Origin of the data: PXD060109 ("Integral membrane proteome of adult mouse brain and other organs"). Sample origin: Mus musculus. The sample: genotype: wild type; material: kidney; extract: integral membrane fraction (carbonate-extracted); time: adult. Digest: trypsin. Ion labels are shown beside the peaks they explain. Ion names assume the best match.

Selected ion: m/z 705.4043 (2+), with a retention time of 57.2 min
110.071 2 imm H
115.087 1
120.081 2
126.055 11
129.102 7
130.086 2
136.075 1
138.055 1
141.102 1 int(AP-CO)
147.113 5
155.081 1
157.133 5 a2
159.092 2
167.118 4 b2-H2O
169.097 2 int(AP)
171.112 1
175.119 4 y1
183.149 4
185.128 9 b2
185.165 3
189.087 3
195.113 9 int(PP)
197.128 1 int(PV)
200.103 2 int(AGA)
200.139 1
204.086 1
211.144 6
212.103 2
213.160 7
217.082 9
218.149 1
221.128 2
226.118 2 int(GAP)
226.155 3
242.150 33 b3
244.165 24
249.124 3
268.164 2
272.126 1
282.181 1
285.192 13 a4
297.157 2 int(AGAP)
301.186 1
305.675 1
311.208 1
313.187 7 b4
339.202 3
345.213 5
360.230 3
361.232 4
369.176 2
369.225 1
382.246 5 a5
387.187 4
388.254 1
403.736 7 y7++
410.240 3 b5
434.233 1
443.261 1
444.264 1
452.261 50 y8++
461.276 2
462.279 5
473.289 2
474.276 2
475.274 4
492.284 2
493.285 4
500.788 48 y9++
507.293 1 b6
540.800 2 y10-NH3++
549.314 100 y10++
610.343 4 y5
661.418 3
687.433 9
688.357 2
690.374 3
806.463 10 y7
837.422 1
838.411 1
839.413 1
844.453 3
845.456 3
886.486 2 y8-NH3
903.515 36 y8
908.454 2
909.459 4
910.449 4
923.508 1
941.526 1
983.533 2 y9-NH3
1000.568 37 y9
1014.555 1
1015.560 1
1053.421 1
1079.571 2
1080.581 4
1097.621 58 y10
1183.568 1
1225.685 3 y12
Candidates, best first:
  LAGAPPPPVHAINR (0.99)
Error: +0.1 ppm
Share of listed intensity explained: 69%
Bond coverage: 8 of 13
Species: Mus musculus
Measured neutral mass: 1408.794 Da
Probably co-isolated: SEIGIAM(ox)GSGTAVAK [z=2] - 147.113 [y1] | 217.082 [b2] | 218.149 [y2] | 387.187 [b4] | 388.254 [y4] | 690.374 [y8] | 908.454 [y10]